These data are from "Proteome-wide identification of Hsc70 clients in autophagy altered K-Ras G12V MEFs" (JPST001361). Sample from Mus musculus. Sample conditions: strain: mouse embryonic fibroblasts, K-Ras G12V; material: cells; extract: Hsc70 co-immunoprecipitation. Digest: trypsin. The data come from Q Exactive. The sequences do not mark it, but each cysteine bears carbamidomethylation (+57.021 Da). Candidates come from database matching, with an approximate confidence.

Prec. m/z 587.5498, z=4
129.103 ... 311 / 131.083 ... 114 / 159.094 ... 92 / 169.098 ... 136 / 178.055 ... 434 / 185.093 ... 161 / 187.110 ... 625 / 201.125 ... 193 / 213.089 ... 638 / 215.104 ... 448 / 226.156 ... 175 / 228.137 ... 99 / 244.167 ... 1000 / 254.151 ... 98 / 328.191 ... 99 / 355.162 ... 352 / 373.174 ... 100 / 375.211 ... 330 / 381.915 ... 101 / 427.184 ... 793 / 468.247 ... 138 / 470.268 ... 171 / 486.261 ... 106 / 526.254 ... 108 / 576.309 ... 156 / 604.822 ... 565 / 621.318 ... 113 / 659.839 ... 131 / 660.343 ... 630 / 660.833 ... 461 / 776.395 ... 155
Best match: VDISAPDVDVQGPDWHLKMPK
Probability correct: 0.90
Other contenders: none found
Modified residues: none | Elemental formula: C105H163N27O32S | Calculated mass: 2346.1678 Da | Precursor error: +1.0 ppm | Backbone bonds with an ion: 8 of 20 | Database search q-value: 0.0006 | Protein: AHNAK nucleoprotein (Ahnak, E9Q616) | Position in protein: 1235-1255 | Measured neutral mass: 2346.170 Da | Order not fixed by the main ion series: V1-D2, S4-A5, P6-Q11, P13-D14, W15-K18, P20-K21
Assignments: y(2) (244.167), internal-PDVD (427.184), internal-PD (213.089), y(11)-17^2 (660.343), a(2) (187.110), y(10)^2 (604.822), b(2) (215.104), y(3) (375.211), y(1)-18 (129.103), internal-IS (201.125), y(2)-18 (226.156), y(7)^2 (470.268), internal-PD-28 (185.093), y(9)^2 (576.309), b(5)-18 (468.247), internal-AP (169.098), y(11)-18^2 (659.839), y(16)^3 (621.318), internal-PDVDV (526.254), b(5) (486.261), internal-VQ (228.137), b(3) (328.191), Imm-W (159.094)